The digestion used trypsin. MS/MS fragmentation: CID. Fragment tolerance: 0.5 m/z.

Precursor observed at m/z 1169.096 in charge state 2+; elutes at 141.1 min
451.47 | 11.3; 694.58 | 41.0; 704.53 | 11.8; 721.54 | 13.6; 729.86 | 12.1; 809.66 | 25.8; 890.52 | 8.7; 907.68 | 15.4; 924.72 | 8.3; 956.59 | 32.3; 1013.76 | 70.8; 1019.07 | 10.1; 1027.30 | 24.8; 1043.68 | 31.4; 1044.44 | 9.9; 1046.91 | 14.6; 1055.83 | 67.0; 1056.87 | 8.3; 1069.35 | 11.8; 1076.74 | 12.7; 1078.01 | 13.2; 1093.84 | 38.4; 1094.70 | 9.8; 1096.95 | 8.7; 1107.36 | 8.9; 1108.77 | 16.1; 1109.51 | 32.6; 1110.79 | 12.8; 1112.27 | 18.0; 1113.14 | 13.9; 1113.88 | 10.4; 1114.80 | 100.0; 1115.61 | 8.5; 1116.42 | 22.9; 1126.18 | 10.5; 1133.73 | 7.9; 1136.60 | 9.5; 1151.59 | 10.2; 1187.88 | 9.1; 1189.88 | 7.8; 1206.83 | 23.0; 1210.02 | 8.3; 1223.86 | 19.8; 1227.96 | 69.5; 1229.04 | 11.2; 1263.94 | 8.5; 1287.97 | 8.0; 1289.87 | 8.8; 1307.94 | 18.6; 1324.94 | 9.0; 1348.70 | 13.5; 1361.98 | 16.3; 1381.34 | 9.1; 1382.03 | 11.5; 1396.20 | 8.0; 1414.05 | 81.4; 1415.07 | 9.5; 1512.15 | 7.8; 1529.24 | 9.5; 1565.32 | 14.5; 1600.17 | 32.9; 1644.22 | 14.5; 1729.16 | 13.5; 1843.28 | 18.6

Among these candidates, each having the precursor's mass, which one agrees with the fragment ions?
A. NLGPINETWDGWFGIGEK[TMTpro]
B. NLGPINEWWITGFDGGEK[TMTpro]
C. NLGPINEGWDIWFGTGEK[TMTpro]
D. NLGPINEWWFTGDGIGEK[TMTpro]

B; NLGPINEWWITGFDGGEK[TMTpro]. Number of matched b and y ions: 7 for A, 21 for B, 9 for C and 11 for D.

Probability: 99%
Fragment matches:
451.47	y1
694.58	y4
721.54	b7-NH3
809.66	y5
907.68	b8-NH3
924.72	b8
956.59	y6
1013.76	y7
1027.30	y15²⁺
1055.83	y16²⁺
1110.79	b9
1112.27	y17²⁺
1114.80	y8
1115.61	y8 13C
1206.83	b10-NH3
1223.86	b10
1227.96	y9
1229.04	y9 13C
1307.94	b11-NH3
1324.94	b11
1382.03	b12
1414.05	y10
1415.07	y10 13C
1512.15	b13-NH3
1600.17	y11
1644.22	b14
1729.16	y12
1843.28	y13